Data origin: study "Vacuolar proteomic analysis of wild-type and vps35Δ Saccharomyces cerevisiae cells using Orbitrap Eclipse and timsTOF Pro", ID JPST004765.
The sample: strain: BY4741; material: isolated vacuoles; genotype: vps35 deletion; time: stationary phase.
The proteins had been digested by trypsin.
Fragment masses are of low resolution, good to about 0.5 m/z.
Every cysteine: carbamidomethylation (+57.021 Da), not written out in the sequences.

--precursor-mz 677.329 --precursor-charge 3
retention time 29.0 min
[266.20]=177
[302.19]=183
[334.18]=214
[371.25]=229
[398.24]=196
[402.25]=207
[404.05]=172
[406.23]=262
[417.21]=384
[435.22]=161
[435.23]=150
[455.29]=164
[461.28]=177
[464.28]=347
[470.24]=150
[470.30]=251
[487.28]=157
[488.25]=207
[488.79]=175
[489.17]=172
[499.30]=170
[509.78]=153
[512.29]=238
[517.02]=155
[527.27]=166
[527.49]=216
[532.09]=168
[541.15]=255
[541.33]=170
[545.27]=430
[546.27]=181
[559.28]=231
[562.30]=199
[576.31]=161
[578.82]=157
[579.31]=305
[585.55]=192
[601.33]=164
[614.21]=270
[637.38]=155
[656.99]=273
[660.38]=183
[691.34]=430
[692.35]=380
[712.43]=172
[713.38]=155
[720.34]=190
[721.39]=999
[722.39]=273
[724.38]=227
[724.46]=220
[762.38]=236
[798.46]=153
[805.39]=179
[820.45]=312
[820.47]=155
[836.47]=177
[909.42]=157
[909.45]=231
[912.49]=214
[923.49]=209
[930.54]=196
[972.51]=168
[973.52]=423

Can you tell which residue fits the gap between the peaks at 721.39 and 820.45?
A residue mass of 99.07, that of valine (V), matches the observed gap of 99.06.

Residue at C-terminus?
The residue is lysine (K).

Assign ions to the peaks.
| m/z | ion |
|---|---|
| 464.28 | y3 +WMK |
| 721.39 | y5 +WA |
| 820.45 | y6 +V |
| 798.46 | y13^2 |
| 334.18 | b3 +DAF |
| 435.22 | b4 +T |
| 691.34 | b6 +QQ |
| 909.45 | b8 +FA |
| 455.29 | b8^2 |
| 417.21 | b4-18 |
| 545.27 | b5-18 |
| 722.39 | y5 M+1 |

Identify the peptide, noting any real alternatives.
DAFTQQFAISTVWAWMK
Match probability: 0.98
Competing matches: -

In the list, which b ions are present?
b3, b4, b6 and b8.

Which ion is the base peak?
Ion: y5. m/z: 721.39. Corresponds to the last 5 residues (WAWMK), charge 1+.